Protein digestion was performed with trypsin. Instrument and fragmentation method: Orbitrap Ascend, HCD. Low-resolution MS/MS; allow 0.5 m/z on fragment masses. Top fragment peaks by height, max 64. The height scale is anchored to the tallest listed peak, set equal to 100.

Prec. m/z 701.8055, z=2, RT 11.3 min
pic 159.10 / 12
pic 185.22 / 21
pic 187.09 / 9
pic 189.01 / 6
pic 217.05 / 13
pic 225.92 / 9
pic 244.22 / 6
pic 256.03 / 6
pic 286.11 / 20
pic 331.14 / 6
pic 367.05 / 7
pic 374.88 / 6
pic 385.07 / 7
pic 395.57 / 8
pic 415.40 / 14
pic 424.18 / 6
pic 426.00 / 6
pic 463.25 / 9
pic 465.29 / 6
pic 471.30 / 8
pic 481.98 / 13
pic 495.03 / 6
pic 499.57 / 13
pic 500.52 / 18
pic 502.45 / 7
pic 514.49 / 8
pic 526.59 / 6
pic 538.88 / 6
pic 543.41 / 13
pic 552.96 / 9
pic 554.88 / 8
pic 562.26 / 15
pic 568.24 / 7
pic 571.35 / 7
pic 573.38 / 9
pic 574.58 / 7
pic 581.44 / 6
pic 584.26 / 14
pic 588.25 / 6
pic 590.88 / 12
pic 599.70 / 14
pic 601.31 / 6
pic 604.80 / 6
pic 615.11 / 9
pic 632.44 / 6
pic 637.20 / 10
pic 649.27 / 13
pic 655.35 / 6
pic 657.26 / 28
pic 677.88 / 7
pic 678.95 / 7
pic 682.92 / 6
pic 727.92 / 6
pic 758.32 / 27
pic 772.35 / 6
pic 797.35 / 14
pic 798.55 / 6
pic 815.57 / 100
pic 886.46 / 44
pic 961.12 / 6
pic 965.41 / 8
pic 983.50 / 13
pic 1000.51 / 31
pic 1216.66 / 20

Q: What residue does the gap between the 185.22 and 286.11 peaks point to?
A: Here the gap is 100.89, a match for threonine (T) with its residue mass of 101.05.

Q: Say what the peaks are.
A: y1 at 185.22 | y2 at 286.11 | y3 at 415.40 | y4 at 543.41 | y5 at 657.26 | y6 at 758.32 | y7 at 815.57 | y8 at 886.46 | y9 at 1000.51 | y11 at 1216.66 | b2 at 187.09 | b6 at 588.25 | y7-H2O at 797.35 | y9-NH3 at 983.50 | b3-H2O at 256.03 | b4-H2O at 385.07 | b6-NH3 at 571.35 | a2 at 159.10

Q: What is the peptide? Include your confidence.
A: GESENAGTNQETR[+10.0083] (99%)